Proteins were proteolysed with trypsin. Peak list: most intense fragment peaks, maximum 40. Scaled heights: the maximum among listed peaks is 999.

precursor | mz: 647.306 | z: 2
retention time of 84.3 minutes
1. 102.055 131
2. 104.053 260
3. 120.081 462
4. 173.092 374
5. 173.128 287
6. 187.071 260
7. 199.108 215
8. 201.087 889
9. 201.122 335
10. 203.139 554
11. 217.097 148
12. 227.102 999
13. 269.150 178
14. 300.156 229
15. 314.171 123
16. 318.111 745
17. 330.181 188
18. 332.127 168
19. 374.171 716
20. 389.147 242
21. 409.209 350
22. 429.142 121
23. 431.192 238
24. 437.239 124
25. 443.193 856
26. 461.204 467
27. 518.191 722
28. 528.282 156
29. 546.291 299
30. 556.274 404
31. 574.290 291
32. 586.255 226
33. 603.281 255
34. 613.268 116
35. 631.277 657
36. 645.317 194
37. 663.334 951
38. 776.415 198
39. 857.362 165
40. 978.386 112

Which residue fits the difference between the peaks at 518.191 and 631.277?
Peak-to-peak difference 113.086; matches leucine or isoleucine (L/I), residue mass 113.084.

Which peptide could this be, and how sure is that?
- AEMGEIPEFSLA (high)

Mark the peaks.
m/z 227.102: int. PE
m/z 663.334: y6
m/z 201.087: b2
m/z 318.111: int. EMG
m/z 518.191: b5
m/z 374.171: int. PEF
m/z 631.277: b6
m/z 203.139: y2
m/z 461.204: int. PEFS
m/z 120.081: imm. F
m/z 173.092: a2
m/z 201.122: int. SL
m/z 574.290: int. PEFSL
m/z 173.128: int. SL-CO
m/z 187.071: int. GE
m/z 104.053: imm. M
m/z 603.281: a6
m/z 389.147: b4
m/z 431.192: int. MGEI
m/z 300.156: int. GEI
m/z 199.108: int. PE-CO
m/z 776.415: y7
m/z 332.127: b3
m/z 102.055: imm. E
m/z 437.239: y4
m/z 613.268: b6-H2O

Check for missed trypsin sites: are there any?
Zero.

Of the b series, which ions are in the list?
b2, b3, b4, b5 and b6.

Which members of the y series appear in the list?
y2, y4, y6 and y7.

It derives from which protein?
Uncharacterized protein (SMACR_06414, A0A8S8ZIA6), residues 642 to 653.